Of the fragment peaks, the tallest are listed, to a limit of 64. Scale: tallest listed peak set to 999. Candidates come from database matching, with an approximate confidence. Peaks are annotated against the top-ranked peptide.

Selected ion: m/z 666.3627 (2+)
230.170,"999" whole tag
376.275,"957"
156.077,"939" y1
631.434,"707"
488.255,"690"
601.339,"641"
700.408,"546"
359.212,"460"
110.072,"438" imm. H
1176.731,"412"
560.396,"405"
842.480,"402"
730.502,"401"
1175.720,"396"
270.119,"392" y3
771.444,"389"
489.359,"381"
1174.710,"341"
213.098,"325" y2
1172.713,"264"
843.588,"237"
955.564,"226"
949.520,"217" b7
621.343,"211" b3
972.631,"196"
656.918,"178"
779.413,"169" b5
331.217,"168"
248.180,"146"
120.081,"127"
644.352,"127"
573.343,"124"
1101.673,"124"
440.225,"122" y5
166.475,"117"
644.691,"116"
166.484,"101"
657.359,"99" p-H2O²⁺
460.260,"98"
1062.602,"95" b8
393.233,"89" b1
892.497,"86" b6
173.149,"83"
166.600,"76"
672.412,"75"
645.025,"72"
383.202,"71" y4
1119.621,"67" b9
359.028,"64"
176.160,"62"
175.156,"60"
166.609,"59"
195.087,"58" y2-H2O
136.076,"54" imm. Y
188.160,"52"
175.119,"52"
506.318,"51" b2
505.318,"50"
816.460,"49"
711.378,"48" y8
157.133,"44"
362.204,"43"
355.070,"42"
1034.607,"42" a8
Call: (tmt)-YLDGTLGLGGH
Posterior probability: 99%
Modifications: a TMT 6/10/11-plex tag on the N-terminus; Formula: C57[13C]4H95N14[15N]O18; Share of listed intensity explained: 31%; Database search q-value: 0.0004; Protein: Ribosomal RNA small subunit methyltransferase H (rsmH, A0ABX6NKR9); Residues: 38-48; Taxon: Oceanidesulfovibrio marinus; Neutral mass: 1330.711 Da; Peptide ends: one end was not made by the enzyme

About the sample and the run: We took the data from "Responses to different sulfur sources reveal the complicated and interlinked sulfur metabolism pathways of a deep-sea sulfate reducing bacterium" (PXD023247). Source organism: Oceanidesulfovibrio marinus. Recorded for this sample: run type: fraction series; strain: CS1; material: cells. The protein sample was treated with trypsin for digestion. The instrument in this experiment was Q Exactive Plus; ions were fragmented by HCD.